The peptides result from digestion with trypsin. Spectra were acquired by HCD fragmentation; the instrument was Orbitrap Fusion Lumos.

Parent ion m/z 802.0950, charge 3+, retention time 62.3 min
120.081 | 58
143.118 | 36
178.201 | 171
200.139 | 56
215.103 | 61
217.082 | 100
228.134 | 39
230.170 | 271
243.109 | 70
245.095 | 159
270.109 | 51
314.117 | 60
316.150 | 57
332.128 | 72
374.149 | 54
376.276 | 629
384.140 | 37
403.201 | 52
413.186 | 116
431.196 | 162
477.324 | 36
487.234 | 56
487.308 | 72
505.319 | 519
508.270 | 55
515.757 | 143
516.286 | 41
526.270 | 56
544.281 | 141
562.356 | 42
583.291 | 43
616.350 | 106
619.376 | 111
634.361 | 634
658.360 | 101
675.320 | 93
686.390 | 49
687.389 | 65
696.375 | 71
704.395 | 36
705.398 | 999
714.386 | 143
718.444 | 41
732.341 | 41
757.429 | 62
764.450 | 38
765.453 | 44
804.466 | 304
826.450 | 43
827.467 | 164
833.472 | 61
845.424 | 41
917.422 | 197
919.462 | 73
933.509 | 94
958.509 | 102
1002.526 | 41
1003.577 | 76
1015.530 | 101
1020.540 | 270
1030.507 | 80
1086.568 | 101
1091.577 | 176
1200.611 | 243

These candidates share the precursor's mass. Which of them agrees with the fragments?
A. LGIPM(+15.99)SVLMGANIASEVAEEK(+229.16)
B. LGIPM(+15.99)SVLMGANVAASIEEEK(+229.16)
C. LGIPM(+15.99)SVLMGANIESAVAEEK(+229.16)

Candidate A, LGIPM(+15.99)SVLMGANIASEVAEEK(+229.16). The b and y ions that match come to 14 for A, 9 for B and 12 for C.

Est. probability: 0.95
Assigned peaks: 376.276 = y1+, 505.319 = y2+, 634.361 = y3+, 705.398 = y4+, 804.466 = y5+, 933.509 = y6+, 1020.540 = y7+, 1091.577 = y8+, 714.386 = b7+, 827.467 = b8+, 958.509 = b9+, 1015.530 = b10+, 1086.568 = b11+, 1200.611 = b12+, 487.308 = y2-H2O+, 616.350 = y3-H2O+, 687.389 = y4-H2O+, 1002.526 = y7-H2O+, 696.375 = b7-H2O+, 143.118 = a2+, 686.390 = a7+, 200.139 = int. NI-CO, 217.082 = int. SE, 228.134 = int. NI, 243.109 = int. GAN, 245.095 = int. PM(+15.99), 314.117 = int. PM(+15.99)S-H2O, 316.150 = int. SEV, 332.128 = int. PM(+15.99)S, 374.149 = int. MGAN, 431.196 = int. PM(+15.99)SV, 544.281 = int. PM(+15.99)SVL, 675.320 = int. PM(+15.99)SVLM, 230.170 = intact tag